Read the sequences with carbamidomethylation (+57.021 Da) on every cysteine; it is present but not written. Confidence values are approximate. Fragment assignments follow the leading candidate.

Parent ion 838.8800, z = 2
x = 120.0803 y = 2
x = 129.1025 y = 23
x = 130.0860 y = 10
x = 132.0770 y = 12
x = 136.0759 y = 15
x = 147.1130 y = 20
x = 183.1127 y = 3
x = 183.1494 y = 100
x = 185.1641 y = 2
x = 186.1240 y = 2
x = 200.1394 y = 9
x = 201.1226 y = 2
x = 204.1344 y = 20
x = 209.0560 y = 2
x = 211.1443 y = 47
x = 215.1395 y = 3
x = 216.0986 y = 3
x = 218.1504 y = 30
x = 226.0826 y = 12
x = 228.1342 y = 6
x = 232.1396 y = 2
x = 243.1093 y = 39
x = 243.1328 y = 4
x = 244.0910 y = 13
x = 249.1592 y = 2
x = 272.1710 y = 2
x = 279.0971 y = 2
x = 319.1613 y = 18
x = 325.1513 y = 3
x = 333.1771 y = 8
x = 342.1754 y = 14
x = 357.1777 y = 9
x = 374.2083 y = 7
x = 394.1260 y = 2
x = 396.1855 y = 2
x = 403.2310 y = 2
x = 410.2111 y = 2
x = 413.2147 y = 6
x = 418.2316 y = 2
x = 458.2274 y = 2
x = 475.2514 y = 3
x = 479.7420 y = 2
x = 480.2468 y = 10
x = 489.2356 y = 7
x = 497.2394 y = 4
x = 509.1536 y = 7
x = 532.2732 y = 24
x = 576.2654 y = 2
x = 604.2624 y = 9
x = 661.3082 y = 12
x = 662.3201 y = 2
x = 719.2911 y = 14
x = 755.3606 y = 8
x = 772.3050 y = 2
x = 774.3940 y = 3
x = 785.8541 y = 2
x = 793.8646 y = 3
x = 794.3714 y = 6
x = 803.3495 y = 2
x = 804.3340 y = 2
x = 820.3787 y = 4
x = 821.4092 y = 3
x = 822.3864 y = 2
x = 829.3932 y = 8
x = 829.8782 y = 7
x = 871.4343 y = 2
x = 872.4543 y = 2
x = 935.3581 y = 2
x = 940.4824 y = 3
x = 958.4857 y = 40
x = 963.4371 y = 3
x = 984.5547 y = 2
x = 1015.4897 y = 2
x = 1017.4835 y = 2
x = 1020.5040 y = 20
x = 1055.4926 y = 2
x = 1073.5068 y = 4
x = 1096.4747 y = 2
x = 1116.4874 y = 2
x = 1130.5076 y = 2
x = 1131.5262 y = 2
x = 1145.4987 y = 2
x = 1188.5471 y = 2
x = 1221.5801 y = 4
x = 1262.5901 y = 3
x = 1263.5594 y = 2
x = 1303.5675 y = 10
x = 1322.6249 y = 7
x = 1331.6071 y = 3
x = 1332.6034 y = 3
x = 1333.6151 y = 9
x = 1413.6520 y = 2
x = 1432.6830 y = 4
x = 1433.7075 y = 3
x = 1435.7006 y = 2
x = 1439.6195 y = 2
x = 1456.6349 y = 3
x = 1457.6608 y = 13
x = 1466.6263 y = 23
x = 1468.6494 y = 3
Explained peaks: 129.1025 -> y1-H2O, 130.0860 -> y1-NH3, 136.0759 -> immonium Y, 147.1130 -> y1, 183.1127 -> int SL-H2O, 183.1494 -> a2, 186.1240 -> y2-H2O, 201.1226 -> int SL, 204.1344 -> y2, 211.1443 -> b2, 215.1395 -> int LE-CO, 226.0826 -> int EGG-H2O, 243.1328 -> int LE, 244.0910 -> int EGG, 279.0971 -> int YD, 319.1613 -> y3, 357.1777 -> int LEGG, 374.2083 -> b3, 394.1260 -> int YDD, 418.2316 -> y4, 458.2274 -> y5-NH3, 475.2514 -> y5, 479.7420 -> y10++, 489.2356 -> b4, 509.1536 -> int YDDD, 532.2732 -> y6, 576.2654 -> a5, 604.2624 -> b5, 719.2911 -> b6, 774.3940 -> y8, 829.8782 -> p-H2O++, 940.4824 -> y10-H2O, 958.4857 -> y10, 1055.4926 -> y11-H2O, 1073.5068 -> y11, 1145.4987 -> b10, 1188.5471 -> y12, 1303.5675 -> y13, 1466.6263 -> y14
Likeliest peptide: PIYDDDPSLEGGVN[Deamidated]GK, probability 90%
Mods: deamidation on N14; Molecular formula: C72H109N17O29; Calculated monoisotopic mass: 1675.7577 Da; Precursor mass error: -7.3 ppm; Share of listed intensity explained: 60%; Bond coverage: 12 of 15; Protein: DNA (cytosine-5)-methyltransferase 1 (DNMT1, P26358); Protein positions: 441-456; Observed mass: 1675.745 Da; Stretches of unproven order: P1-I2, P7-S8, L9-E10

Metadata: The sample derives from Homo sapiens. Enzyme used for proteolysis: trypsin. The fragmentation method was HCD.